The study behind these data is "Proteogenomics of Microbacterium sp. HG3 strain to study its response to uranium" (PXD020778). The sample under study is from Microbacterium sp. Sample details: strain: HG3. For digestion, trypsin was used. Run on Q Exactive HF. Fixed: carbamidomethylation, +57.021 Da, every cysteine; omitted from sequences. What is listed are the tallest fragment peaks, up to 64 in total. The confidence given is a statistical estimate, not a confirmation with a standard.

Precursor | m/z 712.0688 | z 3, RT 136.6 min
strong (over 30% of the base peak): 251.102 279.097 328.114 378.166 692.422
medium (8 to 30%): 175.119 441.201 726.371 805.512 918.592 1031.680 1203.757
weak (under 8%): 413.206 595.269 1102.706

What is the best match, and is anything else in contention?
DYVIPDDITALLIPVLAHR (99%)

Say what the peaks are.
y1 = 175.119, y6 = 692.422, y7 = 805.512, y8 = 918.592, y9 = 1031.680, y10 = 1102.706, y11 = 1203.757, b2 = 279.097, b3 = 378.166, a2 = 251.102, int(PDD) = 328.114, int(IPDD) = 441.201